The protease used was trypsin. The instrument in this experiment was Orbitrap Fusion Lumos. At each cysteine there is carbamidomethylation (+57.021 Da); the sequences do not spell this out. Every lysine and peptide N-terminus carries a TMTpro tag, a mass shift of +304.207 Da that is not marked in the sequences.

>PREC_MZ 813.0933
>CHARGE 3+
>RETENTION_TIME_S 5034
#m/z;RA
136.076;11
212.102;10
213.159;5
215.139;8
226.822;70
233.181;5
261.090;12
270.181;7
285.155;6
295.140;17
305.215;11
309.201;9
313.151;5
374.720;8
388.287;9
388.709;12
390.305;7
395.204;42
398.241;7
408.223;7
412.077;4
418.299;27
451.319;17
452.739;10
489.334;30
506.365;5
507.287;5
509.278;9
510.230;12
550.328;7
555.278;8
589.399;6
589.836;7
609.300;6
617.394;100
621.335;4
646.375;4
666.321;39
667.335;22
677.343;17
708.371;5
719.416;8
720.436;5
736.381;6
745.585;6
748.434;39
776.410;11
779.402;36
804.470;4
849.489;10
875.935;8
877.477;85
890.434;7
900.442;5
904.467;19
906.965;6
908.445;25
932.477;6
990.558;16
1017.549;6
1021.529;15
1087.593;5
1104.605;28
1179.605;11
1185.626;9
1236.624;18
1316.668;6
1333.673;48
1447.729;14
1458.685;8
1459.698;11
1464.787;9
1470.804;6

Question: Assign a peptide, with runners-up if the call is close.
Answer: LAQMEINPGGTLELGVDYGR (secure)

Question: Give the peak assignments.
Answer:
- Y immonium, 136.076
- int NP, 212.102
- int TL, 215.139
- int ME, 261.090
- int LGV, 270.181
- intact tag, 305.215
- int PGGT, 313.151
- a1, 390.305
- y3, 395.204
- b1, 418.299
- b2, 489.334
- y4, 510.230
- int PGGTLE, 555.278
- a3, 589.399
- y5, 609.300
- b3, 617.394
- y6, 666.321
- y13 2+, 667.335
- a4, 720.436
- b4, 748.434
- y7, 779.402
- b5, 877.477
- y8-H2O, 890.434
- y8, 908.445
- b6, 990.558
- y9, 1021.529
- b7, 1104.605
- y11, 1179.605
- y12, 1236.624
- y13, 1333.673
- y14, 1447.729

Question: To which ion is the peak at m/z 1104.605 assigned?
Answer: The ion b7 gives the peak at m/z 1104.605; it corresponds to the first 7 residues (LAQMEIN), charge 1+.

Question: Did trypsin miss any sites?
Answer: None were missed.

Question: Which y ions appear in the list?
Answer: y3, y4, y5, y6, y7, y8, y9, y11, y12, y13 and y14.

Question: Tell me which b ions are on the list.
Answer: b1, b2, b3, b4, b5, b6 and b7.